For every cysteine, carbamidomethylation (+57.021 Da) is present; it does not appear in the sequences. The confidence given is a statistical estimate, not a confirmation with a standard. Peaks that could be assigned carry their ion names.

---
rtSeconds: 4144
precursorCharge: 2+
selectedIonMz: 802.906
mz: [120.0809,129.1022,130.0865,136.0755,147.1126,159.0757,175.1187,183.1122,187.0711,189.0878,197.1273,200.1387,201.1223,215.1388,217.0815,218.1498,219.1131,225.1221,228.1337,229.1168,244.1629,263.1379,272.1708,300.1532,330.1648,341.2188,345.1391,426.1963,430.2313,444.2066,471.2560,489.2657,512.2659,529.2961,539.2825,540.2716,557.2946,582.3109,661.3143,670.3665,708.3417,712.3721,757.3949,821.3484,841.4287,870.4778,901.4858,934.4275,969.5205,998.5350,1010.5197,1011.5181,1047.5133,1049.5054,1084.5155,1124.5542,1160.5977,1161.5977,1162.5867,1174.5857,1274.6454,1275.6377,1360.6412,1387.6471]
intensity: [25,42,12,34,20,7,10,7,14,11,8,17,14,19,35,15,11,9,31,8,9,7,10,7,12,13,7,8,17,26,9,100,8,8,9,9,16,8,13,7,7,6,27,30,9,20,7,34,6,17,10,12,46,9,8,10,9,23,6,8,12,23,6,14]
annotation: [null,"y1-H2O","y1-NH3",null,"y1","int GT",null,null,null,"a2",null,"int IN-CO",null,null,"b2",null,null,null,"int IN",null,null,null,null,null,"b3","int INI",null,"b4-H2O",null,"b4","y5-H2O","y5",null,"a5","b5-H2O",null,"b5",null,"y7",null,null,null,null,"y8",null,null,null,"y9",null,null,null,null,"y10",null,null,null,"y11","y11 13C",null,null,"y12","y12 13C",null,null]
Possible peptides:
#1 SEINILLCGDPGTSK at M+1 [90%]
Modified residues: only the fixed ones; Elemental formula: C67H114N18O25S; Share of listed intensity explained: 56%

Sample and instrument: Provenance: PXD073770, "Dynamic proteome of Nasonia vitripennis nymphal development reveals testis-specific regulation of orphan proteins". Species: Nasonia vitripennis. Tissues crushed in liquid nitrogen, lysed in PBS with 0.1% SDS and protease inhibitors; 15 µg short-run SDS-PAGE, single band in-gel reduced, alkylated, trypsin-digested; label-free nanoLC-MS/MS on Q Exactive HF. Proteins were proteolysed with trypsin. Instrument used: Q Exactive HF.